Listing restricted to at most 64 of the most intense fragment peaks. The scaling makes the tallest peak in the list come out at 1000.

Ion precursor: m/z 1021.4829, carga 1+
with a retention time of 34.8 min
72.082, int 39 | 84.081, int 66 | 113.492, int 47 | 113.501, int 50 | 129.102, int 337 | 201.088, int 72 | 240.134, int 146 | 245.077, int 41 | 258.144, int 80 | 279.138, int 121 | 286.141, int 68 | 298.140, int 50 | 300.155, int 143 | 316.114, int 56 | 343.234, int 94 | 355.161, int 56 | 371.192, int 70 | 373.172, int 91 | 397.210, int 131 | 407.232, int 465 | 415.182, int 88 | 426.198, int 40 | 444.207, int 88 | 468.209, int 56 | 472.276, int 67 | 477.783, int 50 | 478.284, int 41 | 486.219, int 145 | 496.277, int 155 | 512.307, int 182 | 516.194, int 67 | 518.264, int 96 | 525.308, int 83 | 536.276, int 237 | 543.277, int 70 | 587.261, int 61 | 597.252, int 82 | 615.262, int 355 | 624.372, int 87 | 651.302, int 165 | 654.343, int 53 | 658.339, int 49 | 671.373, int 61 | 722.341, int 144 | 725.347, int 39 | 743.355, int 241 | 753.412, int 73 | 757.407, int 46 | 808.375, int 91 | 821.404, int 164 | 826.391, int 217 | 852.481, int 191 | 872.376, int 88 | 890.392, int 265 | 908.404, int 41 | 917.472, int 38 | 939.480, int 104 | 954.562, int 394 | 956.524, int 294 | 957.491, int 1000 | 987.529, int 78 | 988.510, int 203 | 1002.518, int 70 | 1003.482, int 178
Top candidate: AEVADEKM(+15.99)L - 0.99
Chemical formula: C42H72N10O17S
Mass error: -4.1 ppm
Intensity explained: 60%
Species: Homo sapiens
Measured neutral mass: 1020.476 Da
Stretches of unproven order: A1-E2
Explained peaks:
y2 +M(+15.99)L 279.138
y3 +K 407.232
y4 +E 536.276
y5 +D 651.302
y6 +A 722.341
y7 +V 821.404
b2 +AE 201.088
b3 +V 300.155
b4 +A 371.192
b5 +D 486.219
b6 +E 615.262
b7 +K 743.355
b8 +M(+15.99) 890.392
y3-CH4SO 343.234
y4-CH4SO 472.276
y4-H2O 518.264
y6-CH4SO 658.339
y7-CH4SO 757.407
b5-H2O 468.209
b6-H2O 597.252
b7-H2O 725.347
b8-CH4SO 826.391
b8-H2O 872.376
parent-CH4SO 957.491
parent-H2O 1003.482
int(VAD) 286.141
int(ADE) 316.114
int(DEK-H2O) 355.161
int(DEK) 373.172
int(EVAD) 415.182
int(ADEK) 444.207
V immonium 72.082
K-NH3 immonium 84.081

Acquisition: Species of origin: Homo sapiens. The sample: strain: HMy2.C1R transfected with HLA-B*40:02; material: B lymphoblastoid cells; extract: HLA class I-bound peptides (W6/32 immunoaffinity, acid elution). The analysis was done without digesting the sample with a protease. Run on Q Exactive, fragmented with HCD.